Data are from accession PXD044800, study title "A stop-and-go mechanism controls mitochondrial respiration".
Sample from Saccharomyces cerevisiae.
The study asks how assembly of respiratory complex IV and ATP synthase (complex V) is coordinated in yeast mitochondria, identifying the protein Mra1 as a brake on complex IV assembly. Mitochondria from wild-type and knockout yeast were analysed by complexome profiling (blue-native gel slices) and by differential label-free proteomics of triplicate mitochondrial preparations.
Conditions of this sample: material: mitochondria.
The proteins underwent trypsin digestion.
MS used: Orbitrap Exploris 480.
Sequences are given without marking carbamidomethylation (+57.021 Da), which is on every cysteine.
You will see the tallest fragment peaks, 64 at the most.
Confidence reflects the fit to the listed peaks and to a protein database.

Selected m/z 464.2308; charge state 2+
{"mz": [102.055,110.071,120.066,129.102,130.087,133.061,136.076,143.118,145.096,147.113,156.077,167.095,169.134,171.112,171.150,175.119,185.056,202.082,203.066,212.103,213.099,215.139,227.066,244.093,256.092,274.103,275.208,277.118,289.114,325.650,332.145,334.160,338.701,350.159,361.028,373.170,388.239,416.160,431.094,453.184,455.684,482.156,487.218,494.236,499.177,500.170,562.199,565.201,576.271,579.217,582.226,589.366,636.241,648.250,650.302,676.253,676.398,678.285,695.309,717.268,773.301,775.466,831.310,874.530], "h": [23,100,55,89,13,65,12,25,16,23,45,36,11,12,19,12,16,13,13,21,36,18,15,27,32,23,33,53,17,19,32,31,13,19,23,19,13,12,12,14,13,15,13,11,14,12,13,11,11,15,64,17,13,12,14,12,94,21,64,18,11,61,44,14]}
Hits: {"SNHNELLT": "98%"}
Theoretical neutral mass: 926.4458 Da
Mass error: +1.4 ppm
Bonds covered: 5 of 7
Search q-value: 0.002
Protein's organism: Saccharomyces cerevisiae
Cleavage: one end was not made by the enzyme
What each peak is: [(110.07, "immonium H"), (695.31, "b6"), (582.23, "b5"), (120.07, "y1"), (102.06, "y1-H2O"), (678.29, "b6-NH3"), (215.14, "y2-H2O"), (185.06, "b2-NH3"), (453.18, "b4"), (202.08, "b2"), (494.24, "internal HNEL"), (565.20, "b5-NH3")]